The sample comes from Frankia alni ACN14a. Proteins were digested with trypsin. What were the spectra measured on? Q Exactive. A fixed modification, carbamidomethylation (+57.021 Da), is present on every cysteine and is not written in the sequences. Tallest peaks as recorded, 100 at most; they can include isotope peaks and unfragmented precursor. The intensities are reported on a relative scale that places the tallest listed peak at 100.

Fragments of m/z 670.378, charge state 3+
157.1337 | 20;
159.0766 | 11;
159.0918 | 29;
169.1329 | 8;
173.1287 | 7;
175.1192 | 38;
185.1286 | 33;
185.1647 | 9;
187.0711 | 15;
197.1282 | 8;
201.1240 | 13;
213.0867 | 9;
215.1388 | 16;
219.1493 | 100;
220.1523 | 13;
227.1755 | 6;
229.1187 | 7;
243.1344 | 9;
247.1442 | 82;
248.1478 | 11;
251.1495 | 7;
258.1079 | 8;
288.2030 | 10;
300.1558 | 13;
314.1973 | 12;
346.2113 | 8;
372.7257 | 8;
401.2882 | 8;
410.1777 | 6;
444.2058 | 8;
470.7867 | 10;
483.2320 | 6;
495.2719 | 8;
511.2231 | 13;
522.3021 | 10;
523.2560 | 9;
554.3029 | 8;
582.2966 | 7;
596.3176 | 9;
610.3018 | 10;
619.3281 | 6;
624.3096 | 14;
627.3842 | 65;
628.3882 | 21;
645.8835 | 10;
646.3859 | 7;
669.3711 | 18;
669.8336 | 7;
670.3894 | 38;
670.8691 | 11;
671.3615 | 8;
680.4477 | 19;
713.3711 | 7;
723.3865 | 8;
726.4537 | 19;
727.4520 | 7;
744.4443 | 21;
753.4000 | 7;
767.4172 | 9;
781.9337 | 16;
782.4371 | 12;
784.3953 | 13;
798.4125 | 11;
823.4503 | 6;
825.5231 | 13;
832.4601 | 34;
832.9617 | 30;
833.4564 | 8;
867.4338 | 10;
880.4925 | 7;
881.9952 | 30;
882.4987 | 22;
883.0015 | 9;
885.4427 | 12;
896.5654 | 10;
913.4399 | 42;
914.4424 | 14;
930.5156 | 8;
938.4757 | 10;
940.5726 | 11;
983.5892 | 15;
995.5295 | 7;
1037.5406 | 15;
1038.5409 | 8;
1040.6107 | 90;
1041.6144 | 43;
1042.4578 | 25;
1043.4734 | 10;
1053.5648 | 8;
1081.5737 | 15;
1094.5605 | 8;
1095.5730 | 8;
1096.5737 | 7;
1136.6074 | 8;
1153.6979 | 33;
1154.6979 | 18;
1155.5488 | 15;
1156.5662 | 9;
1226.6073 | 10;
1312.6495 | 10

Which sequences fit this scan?
VFVTGASGHIGSAVVPELLR
Match confidence: firm
Alternatives: none

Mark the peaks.
159.0766 [int(TG)], 169.1329 [int(VP-CO)], 173.1287 [int(VT-CO)], 175.1192 [y1], 197.1282 [int(VP)], 201.1240 [int(VT)], 215.1388 [int(EL-CO)], 219.1493 [a2], 220.1523 [a2 isotope], 227.1755 [int(LL)], 243.1344 [int(EL)], 247.1442 [b2], 248.1478 [b2 isotope], 251.1495 [int(HI)], 288.2030 [y2], 314.1973 [y5^2], 346.2113 [b3], 401.2882 [y3], 627.3842 [y5], 628.3882 [y5 isotope], 645.8835 [y12^2], 646.3859 [y12^2 isotope], 726.4537 [y6], 727.4520 [y6 isotope], 781.9337 [y16^2], 782.4371 [y16^2 isotope], 823.4503 [y17-H2O^2], 825.5231 [y7], 832.4601 [y17^2], 832.9617 [y17^2 isotope], 833.4564 [y17^2 2nd isotope], 881.9952 [y18^2], 882.4987 [y18^2 isotope], 883.0015 [y18^2 2nd isotope], 896.5654 [y8], 983.5892 [y9], 1040.6107 [y10], 1041.6144 [y10 isotope], 1153.6979 [y11], 1154.6979 [y11 isotope]
Probably co-isolated: IALEDEYFIAR/2 at m/z 670.35, with 185.1286 [b2], 669.3711 [y5], 798.4125 [y6], 913.4399 [y7], 1226.6073 [y10]